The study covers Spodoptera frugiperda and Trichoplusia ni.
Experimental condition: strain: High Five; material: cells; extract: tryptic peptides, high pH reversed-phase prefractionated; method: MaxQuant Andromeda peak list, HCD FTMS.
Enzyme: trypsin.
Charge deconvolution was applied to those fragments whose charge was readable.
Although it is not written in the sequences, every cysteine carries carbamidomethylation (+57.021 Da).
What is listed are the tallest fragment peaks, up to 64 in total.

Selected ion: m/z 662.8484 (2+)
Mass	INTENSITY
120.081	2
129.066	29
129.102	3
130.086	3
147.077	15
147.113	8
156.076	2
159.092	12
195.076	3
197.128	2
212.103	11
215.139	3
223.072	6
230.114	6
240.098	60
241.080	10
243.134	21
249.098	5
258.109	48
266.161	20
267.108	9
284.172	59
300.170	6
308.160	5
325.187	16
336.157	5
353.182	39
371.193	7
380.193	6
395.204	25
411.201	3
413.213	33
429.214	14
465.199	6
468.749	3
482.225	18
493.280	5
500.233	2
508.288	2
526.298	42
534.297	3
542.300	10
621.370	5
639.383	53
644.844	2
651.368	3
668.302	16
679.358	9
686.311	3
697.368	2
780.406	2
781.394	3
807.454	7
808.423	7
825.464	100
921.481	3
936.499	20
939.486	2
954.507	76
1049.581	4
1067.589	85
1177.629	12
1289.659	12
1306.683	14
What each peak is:
- y6, 825.46
- y8, 1067.59
- y7, 954.51
- b2-18, 240.10
- y2, 284.17
- y5, 639.38
- b2, 258.11
- y4, 526.30
- b3-18, 353.18
- y3, 413.21
- y3-18, 395.20
- internal LE, 243.13
- y7-18, 936.50
- y2-18, 266.16
- b4-18, 482.23
- b5-18, 668.30
- internal LEW, 429.21
- y9-18, 1177.63
- imm W, 159.09
- internal LEWL, 542.30
- b2-17, 241.08
- internal EH, 267.11
- y1, 147.11
- y6-18, 807.45
- b3, 371.19
- internal IEH, 380.19
- internal WL, 300.17
- a2, 230.11
- internal EH-18, 249.10
- y5-18, 621.37
- internal LIEH, 493.28
- y8-18, 1049.58
- b6-18, 781.39
- internal LEW-18, 411.20
- y8^2, 534.30
- y1-18, 129.10
- y1-17, 130.09
- b5, 686.31
- y7-18^2, 468.75
- internal LE-28, 215.14
- y4-18, 508.29
- b4, 500.23
Top hit: EQLEWLIEHK, 0.99
Modified residues: none
Chemical formula: C61H93N15O18
Theoretical neutral mass: 1323.6823 Da
Cleavages seen: 8 of 9
Observed mass: 1323.682 Da
Order not fixed by the main ion series: E1-Q2